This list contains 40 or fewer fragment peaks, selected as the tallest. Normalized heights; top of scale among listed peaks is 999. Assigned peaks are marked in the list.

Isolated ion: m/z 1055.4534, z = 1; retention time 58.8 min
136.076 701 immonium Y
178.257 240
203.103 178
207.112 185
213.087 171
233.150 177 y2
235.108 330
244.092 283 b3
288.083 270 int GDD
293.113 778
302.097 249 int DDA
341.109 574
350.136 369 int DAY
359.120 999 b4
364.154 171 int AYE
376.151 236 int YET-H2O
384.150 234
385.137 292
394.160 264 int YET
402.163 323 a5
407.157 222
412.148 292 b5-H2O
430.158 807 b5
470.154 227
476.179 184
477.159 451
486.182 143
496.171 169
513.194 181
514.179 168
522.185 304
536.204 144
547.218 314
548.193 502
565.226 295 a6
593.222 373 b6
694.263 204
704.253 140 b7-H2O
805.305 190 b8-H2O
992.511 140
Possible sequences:
- AGDDAYETTL	0.99
Modified residues: none; Formula: C44H66N10O20; Precursor error: +0.6 ppm; Protein's organism: Homo sapiens

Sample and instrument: The biological source of the sample is Homo sapiens. Sample details: clinical group: acute myeloid leukemia; extract: HLA-bound peptides (immunoprecipitation). There was no protease digestion in this experiment. Fragmentation | HCD.